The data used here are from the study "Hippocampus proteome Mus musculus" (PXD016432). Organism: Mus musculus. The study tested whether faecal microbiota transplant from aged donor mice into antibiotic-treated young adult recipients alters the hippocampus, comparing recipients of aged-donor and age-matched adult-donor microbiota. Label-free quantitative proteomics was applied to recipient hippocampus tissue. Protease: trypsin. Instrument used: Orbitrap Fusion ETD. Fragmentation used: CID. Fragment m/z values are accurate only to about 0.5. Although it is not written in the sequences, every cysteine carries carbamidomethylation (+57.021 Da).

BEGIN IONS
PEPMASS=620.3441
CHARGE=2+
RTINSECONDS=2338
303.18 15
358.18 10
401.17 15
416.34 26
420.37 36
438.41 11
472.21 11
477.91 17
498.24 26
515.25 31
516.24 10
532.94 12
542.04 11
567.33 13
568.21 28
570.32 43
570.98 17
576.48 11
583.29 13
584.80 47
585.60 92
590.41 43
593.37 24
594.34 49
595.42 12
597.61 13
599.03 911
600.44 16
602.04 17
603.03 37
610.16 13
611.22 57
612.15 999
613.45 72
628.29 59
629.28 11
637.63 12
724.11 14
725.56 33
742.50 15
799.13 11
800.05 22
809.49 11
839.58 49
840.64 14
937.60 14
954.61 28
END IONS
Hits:
  (carb)-GGQDNIPVLKR (high)
Mods: carbamylation on the N-terminus
Elemental formula: C52H90N18O17
Calculated monoisotopic mass: 1238.6731 Da
Precursor mass error: +0.4 ppm
Share of listed intensity explained: 14%
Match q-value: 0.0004
Source protein: Sodium/potassium-transporting ATPase subunit alpha-3 (Atp1a3, Q6PIC6)
Position in protein: 425-435
Protein's organism: Mus musculus
What each peak is:
- y3, 416.34
- y7^2+, 420.37
- b5-NH3, 498.24
- b5, 515.25
- b5 iso1, 516.24
- y10^2+, 570.32
- b6-NH3, 611.22
- b6, 628.29
- b6 iso1, 629.28
- y6, 725.56
- y7, 839.58
- y7 iso1, 840.64
- y8, 954.61